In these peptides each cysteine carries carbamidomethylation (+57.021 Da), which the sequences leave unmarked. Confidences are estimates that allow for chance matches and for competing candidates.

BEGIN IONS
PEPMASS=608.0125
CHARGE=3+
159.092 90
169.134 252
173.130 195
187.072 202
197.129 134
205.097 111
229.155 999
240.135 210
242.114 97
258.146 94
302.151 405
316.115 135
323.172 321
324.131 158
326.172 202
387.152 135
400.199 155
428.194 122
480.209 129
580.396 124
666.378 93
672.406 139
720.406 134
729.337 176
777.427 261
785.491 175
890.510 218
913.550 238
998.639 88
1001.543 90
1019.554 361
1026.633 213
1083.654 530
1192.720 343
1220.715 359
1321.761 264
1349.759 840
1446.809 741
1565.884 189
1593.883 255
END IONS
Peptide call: TVTRTLIQLGHEPFPL (high)
Formula: C84H136N22O23; Calculated mass: 1821.0149 Da; Bonds covered: 9 of 15; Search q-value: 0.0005; Source protein: Mitochondrial carrier (mtch-1, H2KYJ5); Protein positions: 38-53; Organism: Caenorhabditis elegans; Observed mass: 1821.016 Da; Order taken from the database: T1-L6, P15-L16
Fragment assignments:
- y2, 229.155
- b12, 1349.759
- b13, 1446.809
- b10, 1083.654
- b11, 1220.715
- a11, 1192.720
- a12, 1321.761
- b14, 1593.883
- b8, 913.550
- b9, 1026.633
- a2, 173.130
- a14, 1565.884
- b7, 785.491
- internal-GHE, 324.131
- b6, 672.406
- b12-H2O 2+, 666.378
- a9, 998.639

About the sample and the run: Organism of origin: Caenorhabditis elegans. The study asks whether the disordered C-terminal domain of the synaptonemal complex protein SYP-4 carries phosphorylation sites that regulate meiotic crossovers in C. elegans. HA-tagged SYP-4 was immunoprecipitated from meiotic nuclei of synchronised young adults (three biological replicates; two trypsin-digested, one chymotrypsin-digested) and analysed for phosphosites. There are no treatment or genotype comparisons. Sample details: strain: syp-4::ha(ie29); gfp::cosa-1(meIs8); genotype: HA-tagged SYP-4, GFP-tagged COSA-1; material: meiotic nuclei from germline; time: young adult (48 hours after L1); medium: peptone-enriched nematode growth medium with E. coli OP50; treatment: bait: anti-HA antibody (SYP-4::HA); extract: anti-HA immunoprecipitation, in-gel digestion. Digestion: chymotrypsin.